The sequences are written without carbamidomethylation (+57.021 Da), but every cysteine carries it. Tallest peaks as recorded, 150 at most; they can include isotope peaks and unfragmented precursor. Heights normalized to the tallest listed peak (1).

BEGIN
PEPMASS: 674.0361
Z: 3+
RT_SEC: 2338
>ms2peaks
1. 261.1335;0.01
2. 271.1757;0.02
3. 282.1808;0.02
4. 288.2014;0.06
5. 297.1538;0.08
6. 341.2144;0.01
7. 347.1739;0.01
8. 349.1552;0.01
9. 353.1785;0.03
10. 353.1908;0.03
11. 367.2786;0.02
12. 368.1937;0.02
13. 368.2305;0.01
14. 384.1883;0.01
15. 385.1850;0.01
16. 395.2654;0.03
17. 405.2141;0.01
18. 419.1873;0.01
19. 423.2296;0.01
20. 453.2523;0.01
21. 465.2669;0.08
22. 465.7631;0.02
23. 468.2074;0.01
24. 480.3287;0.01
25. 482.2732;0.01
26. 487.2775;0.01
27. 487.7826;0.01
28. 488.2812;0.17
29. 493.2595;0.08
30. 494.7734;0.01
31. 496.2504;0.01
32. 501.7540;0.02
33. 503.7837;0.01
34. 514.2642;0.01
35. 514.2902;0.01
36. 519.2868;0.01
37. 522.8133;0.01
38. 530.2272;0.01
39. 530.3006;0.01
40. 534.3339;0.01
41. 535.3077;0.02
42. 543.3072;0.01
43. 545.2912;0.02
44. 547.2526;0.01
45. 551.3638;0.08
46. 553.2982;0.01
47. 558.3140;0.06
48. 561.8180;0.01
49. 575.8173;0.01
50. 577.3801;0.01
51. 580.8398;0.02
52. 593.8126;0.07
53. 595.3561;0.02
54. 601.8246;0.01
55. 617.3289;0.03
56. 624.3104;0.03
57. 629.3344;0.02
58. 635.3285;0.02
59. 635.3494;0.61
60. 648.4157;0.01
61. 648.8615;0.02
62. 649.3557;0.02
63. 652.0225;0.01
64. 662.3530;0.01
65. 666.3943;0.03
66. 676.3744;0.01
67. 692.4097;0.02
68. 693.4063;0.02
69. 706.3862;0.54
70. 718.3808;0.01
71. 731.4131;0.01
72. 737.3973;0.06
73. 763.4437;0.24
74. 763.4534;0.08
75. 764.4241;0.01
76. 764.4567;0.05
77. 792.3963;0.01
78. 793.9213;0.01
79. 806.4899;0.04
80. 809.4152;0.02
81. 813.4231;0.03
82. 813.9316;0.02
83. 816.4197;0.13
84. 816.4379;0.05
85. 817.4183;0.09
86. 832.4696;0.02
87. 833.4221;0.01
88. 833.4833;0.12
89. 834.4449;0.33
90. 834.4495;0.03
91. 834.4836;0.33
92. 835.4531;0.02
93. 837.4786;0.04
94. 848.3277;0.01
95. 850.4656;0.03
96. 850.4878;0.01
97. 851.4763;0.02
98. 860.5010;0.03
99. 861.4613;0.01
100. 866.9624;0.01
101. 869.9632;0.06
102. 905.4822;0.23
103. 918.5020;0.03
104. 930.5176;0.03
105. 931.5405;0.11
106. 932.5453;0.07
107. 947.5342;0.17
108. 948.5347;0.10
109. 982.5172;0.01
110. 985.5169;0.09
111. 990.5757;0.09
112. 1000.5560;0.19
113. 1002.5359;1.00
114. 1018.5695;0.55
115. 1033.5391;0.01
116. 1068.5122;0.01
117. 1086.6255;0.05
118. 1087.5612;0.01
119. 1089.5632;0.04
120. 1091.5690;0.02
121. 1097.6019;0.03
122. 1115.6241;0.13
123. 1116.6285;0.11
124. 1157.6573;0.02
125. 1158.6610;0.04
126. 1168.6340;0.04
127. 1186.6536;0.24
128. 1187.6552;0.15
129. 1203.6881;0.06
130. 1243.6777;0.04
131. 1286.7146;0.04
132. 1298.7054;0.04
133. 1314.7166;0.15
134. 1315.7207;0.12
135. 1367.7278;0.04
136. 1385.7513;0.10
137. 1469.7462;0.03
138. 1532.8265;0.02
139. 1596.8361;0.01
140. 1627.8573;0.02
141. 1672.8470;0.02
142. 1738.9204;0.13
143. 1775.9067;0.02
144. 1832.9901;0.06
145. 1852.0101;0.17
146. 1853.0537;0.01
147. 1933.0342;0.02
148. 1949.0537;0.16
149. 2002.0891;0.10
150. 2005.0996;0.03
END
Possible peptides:
#1 APLLRPDAPSPAQAFAEIR (0.99)
Modified residues: none
Elemental formula: C91H146N26O26
Precursor mass error: -1.8 ppm
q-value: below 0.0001
Observed mass: 2019.086 Da
Residues the ladder does not order: A16-E17, I18-R19
Matched peaks: 1002.5359 (y9) | 635.3494 (y5) | 1018.5695 (b10) | 706.3862 (y6) | 834.4836 (b8) | 834.4449 (y7) | 763.4437 (b7) | 1186.6536 (b12) | 905.4822 (y8) | 1000.5560 (b10-H2O) | 488.2812 (y4) | 1852.0101 (y17) | 1949.0537 (y18) | 1314.7166 (b13) | 1187.6552 (b12 M+1) | 1115.6241 (b11) | 1738.9204 (y16) | 1315.7207 (b13 M+1) | 931.5405 (b9) | 1116.6285 (b11 M+1) | 1385.7513 (b14) | 985.5169 (y9-NH3) | 990.5757 (a10) | 297.1538 (int(PAQ)) | 551.3638 (b5) | 493.2595 (y9-NH3++) | 593.8126 (y11++) | 932.5453 (b9 M+1) | 288.2014 (y2) | 869.9632 (y16++) | 558.3140 (b11++) | 816.4379 (y7-H2O) | 1168.6340 (b12-H2O) | 1089.5632 (y10) | 1158.6610 (a12) | 806.4899 (a8) | 1286.7146 (a13) | 1367.7278 (b14-H2O) | 395.2654 (b4) | 353.1785 (int(APSP)) | 1469.7462 (y14) | 813.4231 (y15++) | 1097.6019 (b11-H2O) | 368.1937 (int(PAQA)) | 835.4531 (y7 M+1) | 813.9316 (y15++ M+1) | 545.2912 (y10++) | 692.4097 (int(PLLRPD)) | 649.3557 (b13-NH3++) | 1532.8265 (b15) | 282.1808 (b3) | 648.8615 (b13-H2O++) | 629.3344 (y12++) | 271.1757 (y2-NH3) | 866.9624 (b17++) | 480.3287 (int(PLLR)) | 793.9213 (b16-NH3++) | 648.4157 (b6) | 861.4613 (y16-NH3++) | 482.2732 (int(LRPD)) | 384.1883 (int(SPAQ)) | 347.1739 (int(QAF)) | 534.3339 (b5-NH3) | 577.3801 (int(PLLRP)) | 468.2074 (int(PDAPS))

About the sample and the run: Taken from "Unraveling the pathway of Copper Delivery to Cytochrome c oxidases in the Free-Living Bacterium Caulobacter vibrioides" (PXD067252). Species of origin: Caulobacter vibrioides NA1000. Sample conditions: strain: NA1000; material: whole cells. Proteolytic enzyme: trypsin. Spectrometer: timsTOF Pro.